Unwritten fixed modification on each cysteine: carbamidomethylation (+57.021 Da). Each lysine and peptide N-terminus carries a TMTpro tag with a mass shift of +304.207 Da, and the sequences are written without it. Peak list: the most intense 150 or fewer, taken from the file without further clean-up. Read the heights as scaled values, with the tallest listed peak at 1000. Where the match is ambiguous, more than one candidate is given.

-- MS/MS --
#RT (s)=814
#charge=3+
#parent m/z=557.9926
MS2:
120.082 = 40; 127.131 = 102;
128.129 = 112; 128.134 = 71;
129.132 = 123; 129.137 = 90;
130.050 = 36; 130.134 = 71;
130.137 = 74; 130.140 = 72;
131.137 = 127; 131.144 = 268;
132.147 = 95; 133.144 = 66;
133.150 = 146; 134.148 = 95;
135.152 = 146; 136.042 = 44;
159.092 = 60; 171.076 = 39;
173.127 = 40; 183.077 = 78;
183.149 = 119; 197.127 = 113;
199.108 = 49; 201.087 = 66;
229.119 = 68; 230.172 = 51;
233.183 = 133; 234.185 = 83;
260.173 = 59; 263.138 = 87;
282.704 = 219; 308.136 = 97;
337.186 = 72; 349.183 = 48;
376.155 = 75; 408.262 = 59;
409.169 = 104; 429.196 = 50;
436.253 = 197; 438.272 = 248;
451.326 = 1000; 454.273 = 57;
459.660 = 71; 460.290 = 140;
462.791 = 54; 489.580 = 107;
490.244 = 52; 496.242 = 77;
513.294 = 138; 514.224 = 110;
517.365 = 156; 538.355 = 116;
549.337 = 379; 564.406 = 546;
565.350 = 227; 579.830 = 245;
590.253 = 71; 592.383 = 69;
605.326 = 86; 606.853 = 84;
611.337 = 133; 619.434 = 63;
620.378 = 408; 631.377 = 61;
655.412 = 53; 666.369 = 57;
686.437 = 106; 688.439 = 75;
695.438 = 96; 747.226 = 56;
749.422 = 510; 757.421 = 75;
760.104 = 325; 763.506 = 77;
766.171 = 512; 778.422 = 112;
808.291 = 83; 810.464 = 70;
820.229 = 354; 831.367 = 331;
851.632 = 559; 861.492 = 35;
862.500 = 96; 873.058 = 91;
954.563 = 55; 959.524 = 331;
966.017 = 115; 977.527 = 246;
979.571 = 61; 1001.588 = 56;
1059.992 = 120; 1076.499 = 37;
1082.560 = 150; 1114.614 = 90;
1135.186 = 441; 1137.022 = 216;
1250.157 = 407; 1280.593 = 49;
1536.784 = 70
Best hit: MLAELDMLK - 0.99
Chemical formula: C62[13C]14H132N12[15N]4O20S2; Monoisotopic mass: 1670.9596 Da; Cleavages seen: 8 of 8; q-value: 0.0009; From protein: Sorting nexin-13 (SNX13, Q9Y5W8); Position in protein: 512-520; Protein's organism: Homo sapiens; Measured neutral mass: 1670.956 Da; Residues whose order the peaks leave open: none
Ion assignments: y1 at 451.33 | y2 at 564.41 | y2^2+ at 282.70 | y3 at 695.44 | y4 at 810.46 | b1 at 436.25 | b2 at 549.34 | b3 at 620.38 | b4 at 749.42 | b5 at 862.50 | b6 at 977.53 | b6-H2O at 959.52 | a1 at 408.26 | a3 at 592.38 | internal AELD at 429.20 | reporter ion at 127.13 | reporter ion at 128.13 | reporter ion at 128.13 | reporter ion at 129.13 | reporter ion at 129.14 | reporter ion at 130.13 | reporter ion at 130.14 | reporter ion at 130.14 | reporter ion at 131.14 | reporter ion at 131.14 | reporter ion at 132.15 | reporter ion at 133.14 | reporter ion at 133.15 | reporter ion at 134.15 | reporter ion at 135.15

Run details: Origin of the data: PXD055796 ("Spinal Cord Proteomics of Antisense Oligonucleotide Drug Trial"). Taxonomy: Homo sapiens. The sample: run type: fraction series; material: spinal cord tissue; extract: high-pH reversed-phase peptide fraction; fraction: 06. For digestion, trypsin was used. The spectra come from Orbitrap Astral, and fragmentation was by HCD.